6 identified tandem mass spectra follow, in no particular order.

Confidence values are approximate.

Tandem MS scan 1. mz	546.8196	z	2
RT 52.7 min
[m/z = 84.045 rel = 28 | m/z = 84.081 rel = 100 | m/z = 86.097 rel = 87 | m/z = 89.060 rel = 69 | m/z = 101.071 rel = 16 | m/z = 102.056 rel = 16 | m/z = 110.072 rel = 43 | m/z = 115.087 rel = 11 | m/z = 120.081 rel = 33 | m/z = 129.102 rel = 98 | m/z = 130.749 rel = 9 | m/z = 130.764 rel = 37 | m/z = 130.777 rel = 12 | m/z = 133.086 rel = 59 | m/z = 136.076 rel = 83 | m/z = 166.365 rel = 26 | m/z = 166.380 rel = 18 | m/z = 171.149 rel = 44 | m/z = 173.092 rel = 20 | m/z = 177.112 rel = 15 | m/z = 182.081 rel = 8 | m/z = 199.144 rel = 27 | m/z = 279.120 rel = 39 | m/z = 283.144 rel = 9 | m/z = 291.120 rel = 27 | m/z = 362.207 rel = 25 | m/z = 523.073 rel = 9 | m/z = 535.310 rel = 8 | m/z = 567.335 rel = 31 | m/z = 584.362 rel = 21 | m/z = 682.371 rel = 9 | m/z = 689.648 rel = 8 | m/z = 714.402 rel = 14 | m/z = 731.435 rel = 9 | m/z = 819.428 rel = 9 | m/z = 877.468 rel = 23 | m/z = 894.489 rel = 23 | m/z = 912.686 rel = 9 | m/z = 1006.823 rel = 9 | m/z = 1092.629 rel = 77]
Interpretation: VVYFPVRGR
Estimated confidence: probable, 90%
Source protein: Glutathione S-transferase P (GSTP1, P09211)
Ions assigned: 120.08: imm. F, 136.08: imm. Y, 171.15: a(2), 199.14: b(2), 362.21: b(3), 567.34: y(5)-NH3, 584.36: y(5), 714.40: y(6)-NH3, 731.44: y(6), 877.47: y(7)-NH3, 894.49: y(7), 1092.63: precursor

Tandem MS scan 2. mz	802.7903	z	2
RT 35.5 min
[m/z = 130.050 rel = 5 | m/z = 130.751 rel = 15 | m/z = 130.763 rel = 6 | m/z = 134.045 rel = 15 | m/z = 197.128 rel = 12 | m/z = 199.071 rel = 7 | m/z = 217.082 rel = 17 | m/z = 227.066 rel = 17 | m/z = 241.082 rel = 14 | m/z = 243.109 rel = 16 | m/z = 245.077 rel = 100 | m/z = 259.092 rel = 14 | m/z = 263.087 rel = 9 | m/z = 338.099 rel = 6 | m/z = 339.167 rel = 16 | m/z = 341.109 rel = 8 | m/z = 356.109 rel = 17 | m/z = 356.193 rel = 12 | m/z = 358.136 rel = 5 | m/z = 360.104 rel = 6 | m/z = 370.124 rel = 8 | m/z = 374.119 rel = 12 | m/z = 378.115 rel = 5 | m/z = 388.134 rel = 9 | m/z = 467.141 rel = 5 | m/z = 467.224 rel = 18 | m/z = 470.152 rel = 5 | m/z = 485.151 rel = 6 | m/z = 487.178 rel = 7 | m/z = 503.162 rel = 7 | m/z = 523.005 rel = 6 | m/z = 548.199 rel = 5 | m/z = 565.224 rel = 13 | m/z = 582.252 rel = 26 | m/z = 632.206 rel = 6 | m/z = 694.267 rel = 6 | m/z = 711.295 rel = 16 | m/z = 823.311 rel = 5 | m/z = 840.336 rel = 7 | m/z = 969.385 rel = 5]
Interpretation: [-17.0265]-QINQDEEEEEDED
Estimated confidence: confident, 99%
Source protein: Large ribosomal subunit protein eL22 (RPL22, P35268)
Ions assigned: 134.05: y(1), 197.13: a(2), 241.08: int. EE-H2O, 243.11: int. NQ, 245.08: y(2)-H2O, 259.09: int. EE, 263.09: y(2), 339.17: b(3), 356.11: int. DEE-H2O, 356.19: int. INQ, 358.14: int. NQD, 360.10: y(3)-H2O, 370.12: int. EEE-H2O, 374.12: int. DEE, 378.12: y(3), 388.13: int. EEE, 467.22: b(4), 487.18: int. NQDE, 503.16: int. DEEE, 565.22: b(5)-NH3, 582.25: b(5), 694.27: b(6)-NH3, 711.30: b(6), 823.31: b(7)-NH3, 840.34: b(7), 969.39: b(8)

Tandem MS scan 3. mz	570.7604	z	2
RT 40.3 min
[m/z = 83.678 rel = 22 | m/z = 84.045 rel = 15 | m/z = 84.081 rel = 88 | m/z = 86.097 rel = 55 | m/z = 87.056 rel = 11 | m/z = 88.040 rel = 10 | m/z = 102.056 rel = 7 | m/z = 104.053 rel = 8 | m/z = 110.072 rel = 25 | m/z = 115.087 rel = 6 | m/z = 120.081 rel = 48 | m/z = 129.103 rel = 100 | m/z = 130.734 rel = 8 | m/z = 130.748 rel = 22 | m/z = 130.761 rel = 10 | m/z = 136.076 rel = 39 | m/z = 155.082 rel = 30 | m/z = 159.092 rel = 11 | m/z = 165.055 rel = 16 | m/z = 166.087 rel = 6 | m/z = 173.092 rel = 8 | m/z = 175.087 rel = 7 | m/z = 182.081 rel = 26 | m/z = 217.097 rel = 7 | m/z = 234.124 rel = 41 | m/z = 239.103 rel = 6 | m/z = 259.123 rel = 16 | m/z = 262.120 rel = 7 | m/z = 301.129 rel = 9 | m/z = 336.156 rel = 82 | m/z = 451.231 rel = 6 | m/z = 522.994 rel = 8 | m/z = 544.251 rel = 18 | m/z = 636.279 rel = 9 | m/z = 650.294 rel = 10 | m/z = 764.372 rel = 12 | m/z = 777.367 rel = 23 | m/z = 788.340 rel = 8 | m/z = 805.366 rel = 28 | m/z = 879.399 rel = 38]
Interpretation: NFDKYHPGY
Estimated confidence: confident, 99%
Source protein: Large ribosomal subunit protein uL15 (RPL27A, P46776)
Ions assigned: 84.08: imm. K-NH3, 87.06: a(1), 88.04: imm. D, 110.07: imm. H, 120.08: imm. F, 136.08: imm. Y, 155.08: int. PG, 182.08: y(1), 234.12: a(2), 239.10: y(2), 262.12: b(2), 301.13: int. YH, 336.16: y(3), 544.25: int. DKYH, 636.28: y(5), 650.29: b(5)-H2O, 764.37: y(6), 777.37: a(6), 788.34: b(6)-NH3, 805.37: b(6), 879.40: y(7)

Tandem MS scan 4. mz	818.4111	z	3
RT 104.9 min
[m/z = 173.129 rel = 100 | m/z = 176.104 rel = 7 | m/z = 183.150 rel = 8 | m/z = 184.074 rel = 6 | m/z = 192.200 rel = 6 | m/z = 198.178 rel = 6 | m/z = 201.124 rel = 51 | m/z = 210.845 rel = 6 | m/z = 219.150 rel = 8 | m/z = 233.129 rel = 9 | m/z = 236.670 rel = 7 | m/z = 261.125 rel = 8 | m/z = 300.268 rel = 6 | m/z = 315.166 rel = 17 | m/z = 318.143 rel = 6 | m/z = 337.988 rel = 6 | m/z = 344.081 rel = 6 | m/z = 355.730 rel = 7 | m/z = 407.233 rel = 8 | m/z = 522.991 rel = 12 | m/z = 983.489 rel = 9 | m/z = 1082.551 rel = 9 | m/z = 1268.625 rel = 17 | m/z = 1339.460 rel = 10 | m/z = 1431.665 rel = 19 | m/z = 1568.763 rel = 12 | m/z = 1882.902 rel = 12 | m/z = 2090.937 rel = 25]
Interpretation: SINPLGGFVHYGEVTNDFVM[+15.9949]LK
Estimated confidence: probable, 90%
Source protein: Large ribosomal subunit protein uL3 (RPL3, P39023)
Ions assigned: 173.13: a(2), 201.12: b(2), 261.13: int. M[+15.9949]L, 315.17: b(3), 407.23: y(3), 983.49: y(8), 1082.55: y(9), 1268.63: y(11), 1568.76: y(13)

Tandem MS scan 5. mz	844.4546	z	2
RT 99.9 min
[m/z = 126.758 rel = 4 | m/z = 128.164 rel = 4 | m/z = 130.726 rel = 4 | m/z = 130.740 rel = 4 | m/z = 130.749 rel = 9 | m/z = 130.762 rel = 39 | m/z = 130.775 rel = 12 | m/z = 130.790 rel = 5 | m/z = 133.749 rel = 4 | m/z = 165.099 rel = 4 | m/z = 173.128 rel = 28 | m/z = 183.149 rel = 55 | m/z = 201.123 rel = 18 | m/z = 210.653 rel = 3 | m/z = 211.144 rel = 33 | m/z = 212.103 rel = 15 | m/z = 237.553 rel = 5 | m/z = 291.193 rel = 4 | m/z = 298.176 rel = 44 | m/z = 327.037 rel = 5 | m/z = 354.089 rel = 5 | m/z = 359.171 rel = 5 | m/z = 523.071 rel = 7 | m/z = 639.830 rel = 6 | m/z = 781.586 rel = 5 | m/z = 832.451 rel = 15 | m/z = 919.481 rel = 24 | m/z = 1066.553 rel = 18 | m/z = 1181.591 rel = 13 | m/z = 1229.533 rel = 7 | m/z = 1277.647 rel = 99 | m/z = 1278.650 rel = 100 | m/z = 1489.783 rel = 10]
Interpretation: SLPLPNFSSLNLRET
Estimated confidence: probable, 90%
Source protein: Vimentin (VIM, P08670)
Ions assigned: 173.13: a(2), 183.15: int. LP-CO, 201.12: b(2), 211.14: int. LP, 212.10: int. PN, 298.18: b(3), 359.17: int. PNF, 832.45: y(7), 919.48: y(8), 1066.55: y(9), 1277.65: y(11), 1278.65: y(11) 13C

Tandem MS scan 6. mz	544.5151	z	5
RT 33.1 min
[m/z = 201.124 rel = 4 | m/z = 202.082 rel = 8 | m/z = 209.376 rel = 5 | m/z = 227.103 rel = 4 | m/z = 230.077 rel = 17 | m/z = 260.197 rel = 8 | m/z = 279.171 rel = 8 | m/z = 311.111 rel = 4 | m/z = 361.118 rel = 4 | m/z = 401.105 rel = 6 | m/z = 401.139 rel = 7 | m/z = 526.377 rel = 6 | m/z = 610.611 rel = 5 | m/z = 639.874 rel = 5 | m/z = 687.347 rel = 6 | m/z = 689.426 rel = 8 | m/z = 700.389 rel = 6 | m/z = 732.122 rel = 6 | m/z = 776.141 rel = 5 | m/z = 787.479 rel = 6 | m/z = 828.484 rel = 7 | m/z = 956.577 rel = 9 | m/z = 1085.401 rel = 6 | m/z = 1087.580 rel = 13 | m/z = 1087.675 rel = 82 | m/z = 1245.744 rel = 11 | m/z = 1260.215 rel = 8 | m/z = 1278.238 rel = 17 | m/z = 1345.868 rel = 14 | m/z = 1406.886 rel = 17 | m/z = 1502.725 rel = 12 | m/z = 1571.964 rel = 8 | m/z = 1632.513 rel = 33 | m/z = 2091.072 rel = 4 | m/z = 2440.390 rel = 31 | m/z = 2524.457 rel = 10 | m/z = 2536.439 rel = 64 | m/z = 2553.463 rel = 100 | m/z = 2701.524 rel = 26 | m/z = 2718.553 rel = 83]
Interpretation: NDMKVRKSSTPEEVKKRKKAVLF
Estimated confidence: probable, 90%
Source protein: Cofilin-1 (CFL1, P23528)
Ions assigned: 202.08: a(2), 227.10: int. PE, 230.08: b(2), 279.17: y(2), 361.12: b(3), 687.35: b(12)²⁺, 1345.87: y(11), 1502.73: b(13), 1571.96: y(13), 2440.39: b(21), 2536.44: b(22)-NH3, 2553.46: b(22), 2718.55: precursor

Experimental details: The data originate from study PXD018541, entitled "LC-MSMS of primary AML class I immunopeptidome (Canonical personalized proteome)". Sample: Homo sapiens. The experiment did not involve protease digestion of the sample. What were the spectra measured on? Q Exactive HF.